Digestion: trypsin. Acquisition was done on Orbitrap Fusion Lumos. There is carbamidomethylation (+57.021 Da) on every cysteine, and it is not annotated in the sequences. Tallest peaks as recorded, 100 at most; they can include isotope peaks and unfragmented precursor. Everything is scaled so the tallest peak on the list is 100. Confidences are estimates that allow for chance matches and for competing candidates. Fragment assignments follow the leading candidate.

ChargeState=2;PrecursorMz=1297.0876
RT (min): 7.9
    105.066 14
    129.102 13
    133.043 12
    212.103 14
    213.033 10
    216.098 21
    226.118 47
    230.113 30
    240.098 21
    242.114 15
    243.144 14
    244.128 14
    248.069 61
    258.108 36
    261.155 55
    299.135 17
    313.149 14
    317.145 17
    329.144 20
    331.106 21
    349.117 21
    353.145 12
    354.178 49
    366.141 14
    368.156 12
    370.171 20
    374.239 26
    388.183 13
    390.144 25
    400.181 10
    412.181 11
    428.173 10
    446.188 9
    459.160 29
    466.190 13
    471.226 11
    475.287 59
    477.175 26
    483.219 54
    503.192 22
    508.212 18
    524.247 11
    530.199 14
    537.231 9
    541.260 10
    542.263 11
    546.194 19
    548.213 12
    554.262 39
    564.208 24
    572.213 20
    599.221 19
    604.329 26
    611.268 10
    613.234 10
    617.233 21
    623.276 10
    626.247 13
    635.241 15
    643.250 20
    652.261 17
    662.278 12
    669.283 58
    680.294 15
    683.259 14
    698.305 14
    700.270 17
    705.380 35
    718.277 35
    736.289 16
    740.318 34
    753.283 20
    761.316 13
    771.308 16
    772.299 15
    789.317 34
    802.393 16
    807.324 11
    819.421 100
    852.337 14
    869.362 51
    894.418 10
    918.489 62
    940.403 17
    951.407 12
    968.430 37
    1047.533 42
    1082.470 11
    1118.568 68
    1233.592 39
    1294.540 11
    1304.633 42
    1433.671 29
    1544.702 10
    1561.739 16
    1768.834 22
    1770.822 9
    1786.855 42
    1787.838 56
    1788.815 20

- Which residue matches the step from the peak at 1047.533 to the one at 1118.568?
  With a residue mass of 71.037, alanine (A) matches the gap of 71.035.

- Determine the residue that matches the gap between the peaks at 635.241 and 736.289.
  gap=101.048; residue=threonine (T); residue mass=101.048

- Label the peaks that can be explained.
  261.155 is y2 | 374.239 is y3 | 475.287 is y4 | 604.329 is y5 | 705.380 is y6 | 819.421 is y7 | 918.489 is y8 | 1047.533 is y9 | 1118.568 is y10 | 1233.592 is y11 | 1304.633 is y12 | 1433.671 is y13 | 1561.739 is y14 | 1786.855 is y16 | 248.069 is b2 | 349.117 is b3 | 477.175 is b4 | 564.208 is b5 | 635.241 is b6 | 736.289 is b7 | 807.324 is b8 | 129.102 is y1-H2O | 243.144 is y2-H2O | 244.128 is y2-NH3 | 802.393 is y7-NH3 | 1544.702 is y14-NH3 | 1768.834 is y16-H2O | 331.106 is b3-H2O | 459.160 is b4-H2O | 546.194 is b5-H2O | 617.233 is b6-H2O | 718.277 is b7-H2O | 789.317 is b8-H2O | 212.103 is internal-TQ-H2O | 216.098 is internal-QS | 226.118 is internal-PQ | 230.113 is internal-TQ | 240.098 is internal-QE-H2O | 258.108 is internal-QE | 299.135 is internal-TQS-H2O | 317.145 is internal-TQS | 329.144 is internal-QEA | 354.178 is internal-PQQ | 388.183 is internal-TQSA | 390.144 is internal-CTQ | 446.188 is internal-NTET | 483.219 is internal-PQQE | 669.283 is internal-PQQEAD | 133.043 is immonium C(cam)

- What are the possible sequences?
  SCTQSATAPQQEADAEVNTETLNK - high, 99%

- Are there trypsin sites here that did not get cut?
  No.

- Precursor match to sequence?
  Against the calculated m/z of 1297.0878, the error is -0.1 ppm.

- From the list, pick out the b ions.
  b2, b3, b4, b5, b6, b7 and b8.